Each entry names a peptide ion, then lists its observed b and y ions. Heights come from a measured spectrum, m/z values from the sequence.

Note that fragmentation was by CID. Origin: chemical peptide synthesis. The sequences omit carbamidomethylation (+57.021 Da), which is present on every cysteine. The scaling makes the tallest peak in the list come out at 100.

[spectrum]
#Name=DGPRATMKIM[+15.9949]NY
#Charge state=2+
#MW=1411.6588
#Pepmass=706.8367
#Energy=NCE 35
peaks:
	296.124 <1> = y2
	426.210 <2> = b4
	443.159 <2> = y3
	485.761 <2> = b9^2
	494.236 <2> = y8^2
	556.244 <1> = y4
	559.278 <6> = b10^2
	598.294 <3> = b6
	616.300 <5> = b11^2
	620.812 <1> = y10^2
	649.323 <100> = y11^2
	684.339 <5> = y5
	729.335 <2> = b7
	857.430 <4> = b8
	970.514 <5> = b9
	987.464 <2> = y8
	1117.549 <2> = b10

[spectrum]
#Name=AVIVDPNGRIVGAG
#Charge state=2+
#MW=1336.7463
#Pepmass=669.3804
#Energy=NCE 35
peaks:
	204.098 <2> = y3
	284.197 <11> = b3
	303.166 <5> = y4
	383.265 <8> = b4
	420.738 <4> = y9^2
	461.759 <3> = b9^2
	498.292 <16> = b5
	518.301 <17> = b10^2
	527.786 <11> = y11^2
	567.835 <18> = b11^2
	584.328 <18> = y12^2
	595.345 <2> = b6
	596.346 <23> = b12^2
	629.373 <3> = y7
	631.864 <100> = b13^2
	633.862 <3> = y13^2
	709.388 <1> = b7
	743.416 <1> = y8
	840.469 <43> = y9
	922.510 <4> = b9
	955.496 <35> = y10
	1035.595 <18> = b10
	1054.564 <13> = y11
	1134.663 <27> = b11
	1167.648 <2> = y12
	1191.684 <2> = b12

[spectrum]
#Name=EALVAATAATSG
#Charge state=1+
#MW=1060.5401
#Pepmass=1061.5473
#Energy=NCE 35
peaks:
	507.241 <3> = y6
	555.314 <9> = b6
	578.278 <3> = y7
	649.315 <6> = y8
	656.361 <12> = b7
	727.398 <56> = b8
	798.436 <100> = b9
	861.468 <3> = y10
	899.483 <100> = b10
	932.505 <9> = y11
	986.515 <56> = b11

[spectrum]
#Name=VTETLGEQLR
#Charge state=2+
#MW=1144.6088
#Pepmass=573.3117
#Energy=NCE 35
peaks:
	175.119 <5> = y1
	201.123 <5> = b2
	288.203 <6> = y2
	330.166 <2> = b3
	358.208 <2> = y6^2
	416.262 <11> = y3
	431.214 <6> = b4
	473.254 <8> = y8^2
	523.777 <8> = y9^2
	544.298 <31> = b5
	545.304 <22> = y4
	601.319 <4> = b6
	602.326 <100> = y5
	715.410 <18> = y6
	730.362 <5> = b7
	816.457 <22> = y7
	858.420 <4> = b8
	945.500 <23> = y8
	971.504 <12> = b9
	1046.548 <2> = y9

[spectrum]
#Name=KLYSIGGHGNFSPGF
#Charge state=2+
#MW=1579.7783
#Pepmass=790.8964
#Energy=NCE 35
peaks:
	320.160 <56> = y3
	405.250 <4> = b3
	407.193 <16> = y4
	492.282 <3> = b4
	554.261 <1> = y5
	587.804 <8> = b11^2
	588.775 <2> = y12^2
	605.366 <16> = b5
	631.320 <11> = b12^2
	662.387 <5> = b6
	679.846 <7> = b13^2
	708.357 <22> = b14^2
	719.409 <4> = b7
	725.325 <5> = y7
	726.849 <2> = y14^2
	856.468 <15> = b8
	862.384 <6> = y8
	913.489 <4> = b9
	919.406 <4> = y9
	976.427 <29> = y10
	1027.532 <9> = b10
	1089.511 <6> = y11
	1174.600 <31> = b11
	1176.543 <10> = y12
	1261.632 <100> = b12
	1339.607 <8> = y13
	1452.691 <3> = y14

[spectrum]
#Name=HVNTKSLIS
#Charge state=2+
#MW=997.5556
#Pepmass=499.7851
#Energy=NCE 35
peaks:
	219.134 <7> = y2
	237.135 <36> = b2
	334.180 <1> = b6^2
	351.178 <3> = b3
	381.721 <8> = y7^2
	390.722 <14> = b7^2
	419.250 <2> = y4
	431.256 <2> = y8^2
	447.264 <100> = b8^2
	452.225 <11> = b4
	547.345 <2> = y5
	580.320 <22> = b5
	648.393 <4> = y6
	667.352 <4> = b6
	762.436 <59> = y7
	780.436 <12> = b7
	861.504 <10> = y8
	893.520 <1> = b8

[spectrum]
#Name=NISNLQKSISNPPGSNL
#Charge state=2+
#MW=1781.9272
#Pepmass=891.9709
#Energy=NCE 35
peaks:
	487.251 <4> = y5
	542.293 <1> = b5
	584.304 <100> = y6
	670.352 <2> = b6
	698.347 <6> = y7
	769.402 <3> = b15^2
	778.407 <3> = y15^2
	785.379 <6> = y8
	798.447 <3> = b7
	826.424 <3> = b16^2
	834.949 <1> = y16^2
	985.495 <3> = y10
	998.563 <7> = b9
	1085.595 <6> = b10
	1113.590 <3> = y11
	1199.638 <73> = b11
	1241.648 <2> = y12
	1296.691 <2> = b12

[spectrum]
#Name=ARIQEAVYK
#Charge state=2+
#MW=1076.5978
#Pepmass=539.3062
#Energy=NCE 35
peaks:
	228.146 <2> = b2
	310.176 <38> = y2
	335.188 <4> = b6^2
	384.722 <3> = b7^2
	409.245 <5> = y3
	469.288 <4> = b4
	480.282 <20> = y4
	598.331 <24> = b5
	609.324 <3> = y5
	669.368 <24> = b6
	737.383 <2> = y6
	768.436 <100> = b7
	850.467 <7> = y7
	931.500 <45> = b8

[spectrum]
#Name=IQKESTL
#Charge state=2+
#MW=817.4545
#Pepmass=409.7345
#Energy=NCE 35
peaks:
	132.102 <4> = y1
	233.150 <3> = y2
	242.150 <30> = b2
	344.187 <11> = b6^2
	353.193 <10> = y6^2
	370.245 <3> = b3
	449.224 <2> = y4
	499.287 <2> = b4
	577.319 <100> = y5
	586.320 <3> = b5
	687.367 <12> = b6
	705.378 <31> = y6

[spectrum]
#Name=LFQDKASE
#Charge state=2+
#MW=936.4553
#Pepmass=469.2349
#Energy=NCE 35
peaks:
	148.060 <5> = y1
	235.092 <7> = y2
	261.160 <40> = b2
	306.130 <1> = y3
	339.159 <7> = y6^2
	389.218 <9> = b3
	395.708 <2> = b7^2
	412.693 <11> = y7^2
	434.225 <3> = y4
	504.245 <2> = b4
	549.251 <23> = y5
	632.340 <3> = b5
	677.310 <100> = y6
	703.377 <8> = b6
	790.409 <15> = b7
	824.378 <7> = y7

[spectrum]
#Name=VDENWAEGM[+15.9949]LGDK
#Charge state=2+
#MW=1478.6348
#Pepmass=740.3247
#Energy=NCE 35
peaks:
	215.103 <1> = b2
	262.140 <2> = y2
	319.161 <11> = y3
	344.145 <3> = b3
	432.245 <13> = y4
	458.188 <7> = b4
	511.734 <2> = y9^2
	568.756 <2> = y10^2
	579.281 <6> = y5
	633.277 <16> = y11^2
	636.302 <64> = y6
	644.267 <29> = b5
	690.790 <7> = y12^2
	715.305 <14> = b6
	765.345 <53> = y7
	836.382 <100> = y8
	844.347 <15> = b7
	901.369 <1> = b8
	1022.461 <30> = y9
	1048.404 <6> = b9
	1136.504 <16> = y10
	1161.488 <11> = b10
	1218.510 <4> = b11
	1265.547 <4> = y11
	1333.536 <6> = b12
	1380.574 <1> = y12

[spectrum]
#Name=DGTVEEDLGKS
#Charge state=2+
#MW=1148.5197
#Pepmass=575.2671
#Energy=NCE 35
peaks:
	234.145 <8> = y2
	260.142 <2> = y5^2
	274.103 <20> = b3
	291.166 <16> = y3
	373.172 <18> = b4
	389.185 <2> = y7^2
	404.250 <12> = y4
	438.719 <10> = y8^2
	489.243 <18> = y9^2
	502.214 <47> = b5
	517.754 <12> = y10^2
	519.277 <27> = y5
	522.746 <100> = b10^2
	631.257 <37> = b6
	648.320 <47> = y6
	746.284 <55> = b7
	777.362 <75> = y7
	859.368 <37> = b8
	876.431 <33> = y8
	916.389 <39> = b9
	977.479 <6> = y9
	1044.484 <12> = b10

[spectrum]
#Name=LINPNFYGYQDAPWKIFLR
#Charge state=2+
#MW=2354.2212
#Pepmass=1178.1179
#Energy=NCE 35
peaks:
	341.218 <3> = b3
	435.271 <8> = y3
	548.355 <11> = y4
	552.314 <1> = b5
	573.327 <3> = y9^2
	637.356 <1> = y10^2
	676.450 <11> = y5
	699.382 <10> = b6
	718.888 <4> = y11^2
	828.930 <5> = y13^2
	862.446 <11> = b7
	902.464 <19> = y14^2
	904.444 <3> = b15^2
	919.467 <11> = b8
	959.583 <62> = y7
	960.986 <21> = b16^2
	1008.012 <64> = y16^2
	1030.620 <100> = y8
	1034.520 <10> = b17^2
	1065.034 <79> = y17^2
	1082.531 <16> = b9
	1091.062 <4> = b18^2
	1121.576 <7> = y18^2
	1145.647 <82> = y9
	1210.589 <3> = b10
	1273.705 <23> = y10
	1325.616 <16> = b11
	1396.653 <8> = b12
	1436.769 <11> = y11
	1493.706 <40> = b13
	1656.853 <25> = y13
	1803.922 <10> = y14
	1807.880 <4> = b15
	1920.964 <7> = b16

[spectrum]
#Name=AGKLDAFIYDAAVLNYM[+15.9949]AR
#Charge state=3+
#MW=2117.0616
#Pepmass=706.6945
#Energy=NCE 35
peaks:
	246.156 <4> = y2
	257.161 <2> = b3
	370.245 <1> = b4
	392.195 <7> = y6^2
	393.191 <13> = y3
	441.729 <8> = y7^2
	477.247 <3> = y8^2
	485.272 <4> = b5
	490.266 <2> = b9^2
	512.766 <2> = y9^2
	547.779 <6> = b10^2
	556.309 <41> = b6
	570.279 <2> = y10^2
	583.298 <13> = b11^2
	618.817 <20> = b12^2
	651.811 <8> = y11^2
	668.351 <78> = b13^2
	670.298 <100> = y5
	724.893 <32> = b14^2
	781.914 <33> = b15^2
	783.382 <96> = y6
	816.461 <18> = b8
	817.406 <10> = y14^2
	863.446 <19> = b16^2
	874.919 <2> = y15^2
	882.450 <27> = y7
	931.461 <2> = y16^2
	936.964 <18> = b17^2
	953.487 <13> = y8
	972.482 <17> = b18^2
	979.525 <3> = b9
	995.509 <3> = y17^2
	1024.524 <3> = y9
	1094.552 <3> = b10
	1139.551 <2> = y10
	1165.589 <3> = b11
	1236.626 <8> = b12
	1302.615 <2> = y11
	1335.694 <6> = b13